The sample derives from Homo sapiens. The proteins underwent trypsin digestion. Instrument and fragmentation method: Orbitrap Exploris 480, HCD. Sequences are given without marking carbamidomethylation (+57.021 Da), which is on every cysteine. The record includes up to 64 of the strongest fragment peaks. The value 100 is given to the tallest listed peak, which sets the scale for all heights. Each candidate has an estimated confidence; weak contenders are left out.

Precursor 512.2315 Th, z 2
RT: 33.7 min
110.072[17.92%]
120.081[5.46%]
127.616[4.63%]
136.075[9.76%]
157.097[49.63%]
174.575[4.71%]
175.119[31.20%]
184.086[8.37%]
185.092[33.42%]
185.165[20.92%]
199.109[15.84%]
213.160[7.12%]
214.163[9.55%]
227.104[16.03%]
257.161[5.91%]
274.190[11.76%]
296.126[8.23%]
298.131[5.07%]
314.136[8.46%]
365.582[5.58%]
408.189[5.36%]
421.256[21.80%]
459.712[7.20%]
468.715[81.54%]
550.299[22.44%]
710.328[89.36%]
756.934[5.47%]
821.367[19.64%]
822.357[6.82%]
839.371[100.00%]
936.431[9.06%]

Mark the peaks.
175.119 (y(1) +R); 274.190 (y(2) +V); 421.256 (y(3) +F); 550.299 (y(4) +E); 710.328 (y(5) +C); 839.371 (y(6) +E); 936.431 (y(7) +P); 468.715 (y(7) 2+); 185.092 (b(2) +SP); 314.136 (b(3) +E); 257.161 (y(2)-NH3); 821.367 (y(6)-H2O); 459.712 (y(7)-H2O 2+); 296.126 (b(3)-H2O); 157.097 (a(2)); 199.109 (int PE-CO); 227.104 (int PE); 120.081 (immonium F)

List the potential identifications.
{"SPECEFVR": 0.99}

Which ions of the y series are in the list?
y1, y2, y3, y4, y5, y6 and y7.

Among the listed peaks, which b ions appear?
b2 and b3.

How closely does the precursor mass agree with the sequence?
Against the calculated m/z of 512.2318, the error is -0.7 ppm.